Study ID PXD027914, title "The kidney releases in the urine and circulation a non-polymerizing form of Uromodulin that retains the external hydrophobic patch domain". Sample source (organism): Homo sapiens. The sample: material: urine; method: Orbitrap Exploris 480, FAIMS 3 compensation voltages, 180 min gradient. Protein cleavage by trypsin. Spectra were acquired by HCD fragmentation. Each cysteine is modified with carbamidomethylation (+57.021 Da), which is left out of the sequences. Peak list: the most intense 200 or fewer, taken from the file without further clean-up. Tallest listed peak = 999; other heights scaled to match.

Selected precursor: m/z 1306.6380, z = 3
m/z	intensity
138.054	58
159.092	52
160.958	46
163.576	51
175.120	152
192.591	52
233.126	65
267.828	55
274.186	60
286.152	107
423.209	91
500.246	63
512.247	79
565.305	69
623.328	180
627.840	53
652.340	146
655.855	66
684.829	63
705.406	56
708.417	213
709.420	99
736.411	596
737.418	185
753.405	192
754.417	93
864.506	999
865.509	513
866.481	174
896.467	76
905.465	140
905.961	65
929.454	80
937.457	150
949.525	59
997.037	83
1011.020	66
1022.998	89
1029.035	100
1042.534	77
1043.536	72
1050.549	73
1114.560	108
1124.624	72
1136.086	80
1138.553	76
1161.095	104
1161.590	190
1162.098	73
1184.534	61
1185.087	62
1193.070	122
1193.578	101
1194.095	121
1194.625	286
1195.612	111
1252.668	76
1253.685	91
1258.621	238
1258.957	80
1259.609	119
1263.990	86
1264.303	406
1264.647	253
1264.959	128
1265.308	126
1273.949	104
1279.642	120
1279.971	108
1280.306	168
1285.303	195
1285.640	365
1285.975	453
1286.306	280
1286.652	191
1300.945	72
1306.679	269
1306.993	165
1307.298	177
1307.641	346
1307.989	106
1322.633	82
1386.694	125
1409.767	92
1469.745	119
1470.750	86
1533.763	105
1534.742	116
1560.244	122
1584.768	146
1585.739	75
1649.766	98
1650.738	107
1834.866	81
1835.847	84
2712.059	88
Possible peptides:
1. REHSLIKPYQGVGSSSM(+15.99)PLWDFQGSTM(+15.99)LTSQYVR	confident
Formula: C172H265N47O54S2; Monoisotopic mass: 3916.8876 Da; Precursor mass error: +1.2 ppm; Cleavages seen: 19 of 33; From protein: Vesicular integral-membrane protein VIP36 (LMAN2, Q12907); Residues: 56-89; Organism: Homo sapiens; Precursor neutral mass: 3916.892 Da
Annotation: 175.120 y1; 274.186 y2; 565.305 y4; 652.340 y5; 753.405 y6; 866.481 y7; 1114.560 y9; 1258.621 y11; 1386.694 y12; 1533.763 y13; 1834.866 y15; 1022.998 y17++; 286.152 b2; 423.209 b3; 623.328 b5; 736.411 b6; 864.506 b7; 1124.624 b9; 1252.668 b10; 937.457 b17++; 1042.534 b19++; 1193.070 b21++; 684.829 y12-H2O++; 1469.745 y13-CH4SO; 1584.768 y14-CH4SO; 708.417 a6; 1285.303 precursor-CH4SO+++; 1300.945 precursor-NH3+++; 159.092 imm. W; 709.420 a6 isotope; 737.418 b6 isotope; 865.509 b7 isotope; 1193.578 b21++ isotope; 1285.640 precursor-CH4SO+++ isotope; 1285.975 precursor-CH4SO+++ 2nd isotope; 1286.306 precursor-CH4SO+++ 3rd isotope; 1470.750 y13-CH4SO isotope